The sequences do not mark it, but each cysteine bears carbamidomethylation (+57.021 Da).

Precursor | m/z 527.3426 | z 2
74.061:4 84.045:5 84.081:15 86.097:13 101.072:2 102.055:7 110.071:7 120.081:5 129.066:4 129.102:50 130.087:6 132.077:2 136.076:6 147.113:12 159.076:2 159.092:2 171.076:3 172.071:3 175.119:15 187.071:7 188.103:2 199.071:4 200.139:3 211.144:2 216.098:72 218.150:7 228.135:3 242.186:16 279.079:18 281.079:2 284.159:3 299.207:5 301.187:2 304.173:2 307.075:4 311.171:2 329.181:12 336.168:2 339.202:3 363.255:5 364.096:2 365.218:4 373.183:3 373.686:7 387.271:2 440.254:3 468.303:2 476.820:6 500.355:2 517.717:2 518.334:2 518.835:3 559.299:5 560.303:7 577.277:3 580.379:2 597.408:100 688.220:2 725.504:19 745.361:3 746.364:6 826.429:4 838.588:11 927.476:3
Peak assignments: y1 +R 175.119, y3 +IV 387.271, y4 +I 500.355, y5 +P 597.408, y5++ 299.207, y6 +K 725.504, y6++ 363.255, y7 +L 838.588, y8++ +N 476.820, b2 +TN 216.098, b3 +L 329.181, y5-NH3 580.379, y8-NH3++ 468.303, b2-NH3 199.071, b3-H2O 311.171, b4-NH3 440.254, a1 74.061, a2 188.103, a3 301.187, precursor-H2O++ 518.334, int. NL-CO 200.139, int. PI 211.144, int. NL 228.135, int. LK 242.186, imm. K-NH3 84.081, imm. L/I 86.097
Candidate: TNLKPIIVR
Estimated confidence: firm
Mods: none; Calculated monoisotopic mass: 1052.6706 Da; Precursor mass error: +0.0 ppm; Backbone bonds with an ion: 7 of 8; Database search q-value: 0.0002; Organism: Psylliodes chrysocephalus; Measured neutral mass: 1052.671 Da; Residues whose order the peaks leave open: I7-V8

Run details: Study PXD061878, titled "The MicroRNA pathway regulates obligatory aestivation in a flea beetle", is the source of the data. The analysed material came from Psylliodes chrysocephalus. Experimental condition: material: whole body, adult females (pool of 4). Proteins were digested with trypsin. Precursors were fragmented using HCD; instrument: Q Exactive.